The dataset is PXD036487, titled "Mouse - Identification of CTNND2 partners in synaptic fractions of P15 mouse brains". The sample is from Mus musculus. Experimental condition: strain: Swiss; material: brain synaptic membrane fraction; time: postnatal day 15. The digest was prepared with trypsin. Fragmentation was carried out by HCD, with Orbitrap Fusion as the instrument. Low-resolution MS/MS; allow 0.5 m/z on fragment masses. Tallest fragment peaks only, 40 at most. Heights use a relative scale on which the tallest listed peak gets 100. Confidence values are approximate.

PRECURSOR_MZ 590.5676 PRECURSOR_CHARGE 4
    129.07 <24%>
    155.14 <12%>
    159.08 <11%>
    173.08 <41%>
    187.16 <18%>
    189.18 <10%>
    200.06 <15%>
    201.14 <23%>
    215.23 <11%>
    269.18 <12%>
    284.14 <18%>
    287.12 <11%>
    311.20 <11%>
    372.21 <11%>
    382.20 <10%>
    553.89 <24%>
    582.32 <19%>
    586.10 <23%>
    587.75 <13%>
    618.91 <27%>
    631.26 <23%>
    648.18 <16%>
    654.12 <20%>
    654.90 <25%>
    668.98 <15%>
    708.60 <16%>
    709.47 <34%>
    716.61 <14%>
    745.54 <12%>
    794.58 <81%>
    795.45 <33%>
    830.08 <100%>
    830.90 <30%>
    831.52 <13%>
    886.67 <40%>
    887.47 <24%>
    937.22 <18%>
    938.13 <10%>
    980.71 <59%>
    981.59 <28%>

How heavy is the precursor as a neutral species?
2358.241 Da, i.e. (m/z − 1.00728) × 4.

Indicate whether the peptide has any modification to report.
No, there is none to report.

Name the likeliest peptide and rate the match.
AGASISTLAGLSLREGEDQKEVK, confident, 99%

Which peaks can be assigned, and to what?
631.26 [y5] | 709.47 [y12^2] | 794.58 [y14^2] | 830.08 [y15^2] | 553.89 [y15^3] | 886.67 [y16^2] | 937.22 [y17^2] | 980.71 [y18^2] | 654.12 [y18^3] | 129.07 [b2] | 200.06 [b3] | 287.12 [b4] | 269.18 [b4-H2O] | 382.20 [b5-H2O] | 372.21 [a5] | 586.10 [parent-H2O^4]

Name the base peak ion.
That peak, m/z 830.08, is y15^2: the last 15 residues (AGLSLREGEDQKEVK), charge 2+.

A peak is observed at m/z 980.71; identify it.
The ion at m/z 980.71 is y18^2, corresponding to the last 18 residues (STLAGLSLREGEDQKEVK), charge 2+.